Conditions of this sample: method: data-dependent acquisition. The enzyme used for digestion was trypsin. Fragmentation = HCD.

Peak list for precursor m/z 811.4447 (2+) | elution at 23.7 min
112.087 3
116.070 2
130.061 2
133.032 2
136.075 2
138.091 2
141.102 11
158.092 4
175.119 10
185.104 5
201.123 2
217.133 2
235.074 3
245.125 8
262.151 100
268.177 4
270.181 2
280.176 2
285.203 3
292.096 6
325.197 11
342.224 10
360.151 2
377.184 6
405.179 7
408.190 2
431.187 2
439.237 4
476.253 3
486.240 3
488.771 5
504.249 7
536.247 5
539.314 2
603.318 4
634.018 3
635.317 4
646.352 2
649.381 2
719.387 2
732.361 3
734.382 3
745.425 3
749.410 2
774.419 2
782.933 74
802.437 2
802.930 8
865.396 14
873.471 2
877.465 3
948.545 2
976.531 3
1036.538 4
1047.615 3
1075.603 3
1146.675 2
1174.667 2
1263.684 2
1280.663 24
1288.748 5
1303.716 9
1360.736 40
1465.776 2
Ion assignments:
y1: 175.119
y2: 262.151
y6: 646.352
y7: 745.425
y8: 873.471
y9: 1036.538
y11: 1280.663
b2: 342.224
b5: 749.410
b6: 877.465
b6++: 439.237
b7: 976.531
b7++: 488.771
b8: 1075.603
b9: 1174.667
b11: 1360.736
y1-NH3: 158.092
y2-NH3: 245.125
y3-NH3: 360.151
y4-NH3: 431.187
b2-NH3: 325.197
a7: 948.545
a8: 1047.615
a9: 1146.675
precursor-H2O++: 802.437
precursor-NH3++: 802.930
VVA internal: 270.181
PFY internal: 408.190
PFYQ internal: 536.247
PFYQV internal: 635.317
PFYQVV internal: 734.382
R-NH3 immonium: 112.087
Y immonium: 136.075
ID: [+57.0215]-KRPFYQVVVADSR (0.35) or K[+57.0215]RPFYQVVVADSR (0.35)
The peaks do not settle the modification site.